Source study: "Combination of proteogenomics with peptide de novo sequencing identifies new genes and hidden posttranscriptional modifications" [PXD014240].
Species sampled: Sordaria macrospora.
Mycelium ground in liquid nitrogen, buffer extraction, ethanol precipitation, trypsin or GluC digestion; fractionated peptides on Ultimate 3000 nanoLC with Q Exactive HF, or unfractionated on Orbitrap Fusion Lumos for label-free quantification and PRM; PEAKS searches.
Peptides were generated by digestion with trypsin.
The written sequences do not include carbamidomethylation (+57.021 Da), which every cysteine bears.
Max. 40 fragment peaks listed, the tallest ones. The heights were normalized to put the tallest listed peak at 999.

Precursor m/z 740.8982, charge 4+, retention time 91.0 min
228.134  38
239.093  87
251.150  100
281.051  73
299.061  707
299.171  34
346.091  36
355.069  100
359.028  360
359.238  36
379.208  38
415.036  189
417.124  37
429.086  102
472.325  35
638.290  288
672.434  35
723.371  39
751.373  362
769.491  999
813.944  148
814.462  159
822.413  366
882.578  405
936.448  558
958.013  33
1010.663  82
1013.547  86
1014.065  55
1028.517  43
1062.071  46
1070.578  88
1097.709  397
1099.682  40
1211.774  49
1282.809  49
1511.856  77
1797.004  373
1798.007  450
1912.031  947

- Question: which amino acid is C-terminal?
  R (arginine).

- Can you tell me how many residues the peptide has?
  28 residues.

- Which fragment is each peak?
  359.238: y3 +ALR; 472.325: y4 +L; 672.434: y6 +SL; 769.491: y7 +P; 882.578: y8 +L; 1010.663: y9 +K; 1097.709: y10 +S; 1511.856: y14; 813.944: y15 2+ +D; 1797.004: y17 +GL; 1912.031: y18 +D; 251.150: b2 +IH; 379.208: b3 +Q; 638.290: b6 +SGD; 751.373: b7 +L; 822.413: b8 +A; 936.448: b9 +N; 723.371: a7; 228.134: int NL; 299.171: int LAN; 417.124: int DDDA; 1798.007: y17 isotope

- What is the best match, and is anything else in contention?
  IHQSGDLANLDGLDDDALSKLPSLLALR (99%)

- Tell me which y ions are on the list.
  y3, y4, y6, y7, y8, y9, y10, y14, y15, y17 and y18.

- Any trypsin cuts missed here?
  Yes, 1: after K20.

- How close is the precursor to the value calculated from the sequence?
  Using the theoretical m/z of 740.8976, one obtains an error of +0.8 ppm.